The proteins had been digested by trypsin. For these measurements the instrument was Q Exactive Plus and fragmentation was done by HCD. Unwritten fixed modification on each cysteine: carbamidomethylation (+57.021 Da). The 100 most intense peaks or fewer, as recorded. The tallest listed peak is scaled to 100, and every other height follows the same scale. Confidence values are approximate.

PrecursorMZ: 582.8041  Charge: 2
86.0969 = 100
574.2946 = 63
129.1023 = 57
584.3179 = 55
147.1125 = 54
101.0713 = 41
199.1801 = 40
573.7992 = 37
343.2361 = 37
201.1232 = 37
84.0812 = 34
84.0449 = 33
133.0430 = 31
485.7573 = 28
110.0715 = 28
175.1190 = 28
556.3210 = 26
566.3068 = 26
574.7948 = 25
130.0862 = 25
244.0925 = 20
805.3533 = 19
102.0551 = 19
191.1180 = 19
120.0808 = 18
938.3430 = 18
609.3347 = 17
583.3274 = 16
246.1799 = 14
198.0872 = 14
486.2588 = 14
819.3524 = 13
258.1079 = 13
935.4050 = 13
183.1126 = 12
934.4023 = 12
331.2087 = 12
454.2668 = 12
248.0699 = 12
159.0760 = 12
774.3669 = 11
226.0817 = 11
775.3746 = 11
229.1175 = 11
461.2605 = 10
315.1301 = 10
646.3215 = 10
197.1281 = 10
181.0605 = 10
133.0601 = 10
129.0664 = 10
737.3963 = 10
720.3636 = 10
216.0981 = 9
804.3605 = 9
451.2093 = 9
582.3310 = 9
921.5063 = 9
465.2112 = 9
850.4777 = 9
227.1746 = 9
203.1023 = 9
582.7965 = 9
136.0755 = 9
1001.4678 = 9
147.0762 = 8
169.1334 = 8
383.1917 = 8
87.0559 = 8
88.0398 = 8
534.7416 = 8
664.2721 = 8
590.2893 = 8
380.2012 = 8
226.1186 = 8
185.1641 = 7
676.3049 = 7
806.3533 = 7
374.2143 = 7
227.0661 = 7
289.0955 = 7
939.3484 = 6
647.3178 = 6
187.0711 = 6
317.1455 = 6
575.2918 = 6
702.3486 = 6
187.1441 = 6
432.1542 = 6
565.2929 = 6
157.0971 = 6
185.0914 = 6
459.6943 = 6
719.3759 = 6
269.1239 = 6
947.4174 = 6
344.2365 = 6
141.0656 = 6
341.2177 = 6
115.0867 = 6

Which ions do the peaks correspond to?
147.1125 (y1) | 246.1799 (y2) | 343.2361 (y3) | 609.3347 (y5) | 737.3963 (y6) | 850.4777 (y7) | 921.5063 (y8) | 461.2605 (y8^2) | 244.0925 (b2) | 315.1301 (b3) | 129.1023 (y1-H2O) | 130.0862 (y1-NH3) | 454.2668 (y4-H2O) | 719.3759 (y6-H2O) | 720.3636 (y6-NH3) | 226.0817 (b2-H2O) | 227.0661 (b2-NH3) | 676.3049 (b6-NH3) | 804.3605 (b7-H2O) | 805.3533 (b7-NH3) | 451.2093 (b8-H2O^2) | 1001.4678 (b9-NH3) | 101.0713 (a1) | 216.0981 (a2) | 573.7992 (parent-H2O^2) | 574.2946 (parent-NH3^2) | 159.0760 (internal DA-CO) | 169.1334 (internal PV-CO) | 187.0711 (internal DA) | 197.1281 (internal PV) | 84.0449 (imm. E-H2O) | 84.0812 (imm. K-NH3) | 86.0969 (imm. L/I) | 88.0398 (imm. D) | 102.0551 (imm. E) | 110.0715 (imm. H) | 344.2365 (y3 M+1) | 574.7948 (parent-NH3^2 M+1) | 575.2918 (parent-NH3^2 M+2) | 806.3533 (b7-NH3 M+1)

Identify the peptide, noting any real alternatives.
QDALQHEPVK [99%]

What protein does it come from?
Cilia- and flagella-associated protein 52 (GL50803_0015218, A8B754, Giardia intestinalis), residues 652 to 661.

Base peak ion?
Assignment for m/z 86.0969: imm. L/I, i.e. the immonium ion of leucine or isoleucine.